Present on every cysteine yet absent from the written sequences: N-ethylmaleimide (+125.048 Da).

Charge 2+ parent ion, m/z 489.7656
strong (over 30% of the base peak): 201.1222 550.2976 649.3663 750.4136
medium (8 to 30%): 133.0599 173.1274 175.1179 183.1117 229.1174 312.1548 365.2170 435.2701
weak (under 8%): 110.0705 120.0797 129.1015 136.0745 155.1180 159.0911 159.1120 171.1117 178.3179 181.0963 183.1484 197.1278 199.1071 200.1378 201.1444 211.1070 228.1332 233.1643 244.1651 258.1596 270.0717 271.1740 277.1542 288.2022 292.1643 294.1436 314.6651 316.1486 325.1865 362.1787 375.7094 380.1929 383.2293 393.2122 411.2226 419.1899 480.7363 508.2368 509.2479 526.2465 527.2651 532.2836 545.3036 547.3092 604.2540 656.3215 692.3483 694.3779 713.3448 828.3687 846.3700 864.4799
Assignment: EVTVDFIR - firm, 99%
Modified residues: none
Molecular formula: C44H71N11O14
Monoisotopic mass: 977.5182 Da
Bonds covered: 6 of 7
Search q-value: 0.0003
Neutral mass: 977.517 Da
Fragment assignments:
175.1179,y1 +R
288.2022,y2 +I
435.2701,y3 +F
550.2976,y4 +D
649.3663,y5 +V
325.1865,y5 2+
750.4136,y6 +T
375.7094,y6 2+
229.1174,b2 +EV
271.1740,y2-NH3
532.2836,y4-H2O
211.1070,b2-H2O
312.1548,b3-H2O
411.2226,b4-H2O
526.2465,b5-H2O
201.1222,a2
316.1486,int(TVD)
120.0797,F immonium

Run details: Species listed for the study: Yarrowia lipolytica and Rhodotorula toruloides. The digestion used trypsin. Fragmented by HCD.